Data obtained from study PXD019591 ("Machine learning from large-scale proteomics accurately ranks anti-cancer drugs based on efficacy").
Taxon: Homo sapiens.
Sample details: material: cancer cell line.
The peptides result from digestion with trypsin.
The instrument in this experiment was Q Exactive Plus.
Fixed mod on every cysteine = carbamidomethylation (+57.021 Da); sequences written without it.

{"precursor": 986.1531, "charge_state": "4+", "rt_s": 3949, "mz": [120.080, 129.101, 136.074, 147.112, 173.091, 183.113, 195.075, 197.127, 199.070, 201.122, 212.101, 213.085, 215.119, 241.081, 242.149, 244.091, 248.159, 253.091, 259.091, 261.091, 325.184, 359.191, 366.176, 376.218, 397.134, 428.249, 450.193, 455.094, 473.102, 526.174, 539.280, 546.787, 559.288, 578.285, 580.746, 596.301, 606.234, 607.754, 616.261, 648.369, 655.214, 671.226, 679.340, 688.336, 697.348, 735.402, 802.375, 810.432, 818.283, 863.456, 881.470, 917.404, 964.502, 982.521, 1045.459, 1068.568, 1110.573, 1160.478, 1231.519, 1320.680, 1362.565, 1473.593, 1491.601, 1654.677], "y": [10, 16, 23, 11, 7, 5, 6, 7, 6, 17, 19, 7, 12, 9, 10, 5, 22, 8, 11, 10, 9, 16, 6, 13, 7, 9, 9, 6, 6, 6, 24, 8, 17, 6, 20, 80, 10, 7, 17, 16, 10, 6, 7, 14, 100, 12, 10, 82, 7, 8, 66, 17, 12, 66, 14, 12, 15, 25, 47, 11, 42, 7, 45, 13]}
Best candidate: KGELMENDQDAMEYS[Phospho]S[Phospho]EEEEVDLQTALTGYQTK [low]; KGELMENDQDAMEY[Phospho]SS[Phospho]EEEEVDLQTALTGYQTK [very low]; KGELMENDQDAMEY[Phospho]S[Phospho]SEEEEVDLQTALTGYQTK [very low]
The fragments leave the site open.
Source protein: Probable ATP-dependent RNA helicase DDX46 (DDX46, Q7L014)
Position in protein: 281-313
Ions assigned for the first candidate: {"y1+": 147.112, "y2+": 248.159, "y3+": 376.218, "y4+": 539.280, "y5+": 596.301, "y6+": 697.348, "y7+": 810.432, "y8+": 881.470, "y9+": 982.521, "y10+": 1110.573, "b4+": 428.249, "b5+": 559.288, "b6+": 688.336, "b7+": 802.375, "b8+": 917.404, "b9+": 1045.459, "b10+": 1160.478, "b10++": 580.746, "b11+": 1231.519, "b11++": 616.261, "b12+": 1362.565, "b13+": 1491.601, "b14+": 1654.677, "y1-H2O+": 129.101, "y3-NH3+": 359.191, "y5-H2O+": 578.285, "y6-H2O+": 679.340, "y8-H2O+": 863.456, "y9-H2O+": 964.502, "y10-H2O++": 546.787, "y12-H2O+": 1320.680, "b11-NH3++": 607.754, "b13-H2O+": 1473.593, "internal-TA": 173.091, "internal-EE-H2O": 241.081, "internal-LQ": 242.149, "internal-EN": 244.091, "internal-EE": 259.091, "internal-ME": 261.091, "immonium Y": 136.074}